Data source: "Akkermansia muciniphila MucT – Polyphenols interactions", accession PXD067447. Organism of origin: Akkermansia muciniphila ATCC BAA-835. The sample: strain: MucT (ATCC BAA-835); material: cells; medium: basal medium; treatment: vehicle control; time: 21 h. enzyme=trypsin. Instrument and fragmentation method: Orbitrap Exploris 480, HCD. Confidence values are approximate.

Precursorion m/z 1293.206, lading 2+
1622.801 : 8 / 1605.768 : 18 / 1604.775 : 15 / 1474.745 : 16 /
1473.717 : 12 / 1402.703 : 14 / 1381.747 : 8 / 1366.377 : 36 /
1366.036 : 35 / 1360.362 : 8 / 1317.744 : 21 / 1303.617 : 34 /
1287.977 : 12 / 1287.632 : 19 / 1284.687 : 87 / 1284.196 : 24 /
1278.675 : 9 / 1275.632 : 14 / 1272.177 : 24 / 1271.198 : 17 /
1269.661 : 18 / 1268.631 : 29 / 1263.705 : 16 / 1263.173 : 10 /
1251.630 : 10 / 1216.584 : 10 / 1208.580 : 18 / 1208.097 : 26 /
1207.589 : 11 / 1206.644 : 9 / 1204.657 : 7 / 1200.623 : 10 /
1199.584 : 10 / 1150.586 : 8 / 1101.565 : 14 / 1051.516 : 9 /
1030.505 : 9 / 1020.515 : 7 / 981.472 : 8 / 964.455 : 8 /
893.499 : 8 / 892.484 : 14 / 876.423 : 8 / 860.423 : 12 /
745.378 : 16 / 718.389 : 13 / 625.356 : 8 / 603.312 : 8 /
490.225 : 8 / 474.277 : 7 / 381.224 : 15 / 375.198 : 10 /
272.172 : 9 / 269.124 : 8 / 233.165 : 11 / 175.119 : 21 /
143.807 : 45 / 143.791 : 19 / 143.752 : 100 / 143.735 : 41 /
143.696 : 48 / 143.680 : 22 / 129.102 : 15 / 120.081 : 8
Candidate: [Gln->pyro-Glu]-QLRPLTAEVNVLPPVVHGSAMFAR
Reliability: highly likely, 90%
Matched intensity: 19%
Bonds covered: 6 of 23
Taxon: Akkermansia muciniphila
Measured neutral mass: 2584.397 Da
Residues whose order the peaks leave open: Q1-R3, P4-E8, V9-V11, P13-V16, H17-A23
Explained peaks:
175.119 → y_1
876.423 → y_8
1381.747 → y_13
381.224 → b_3
892.484 → b_8
1204.657 → b_11
1317.744 → b_12
1251.630 → y_12-17
1284.196 → p-18^2
1284.687 → p-17^2
120.081 → imm. F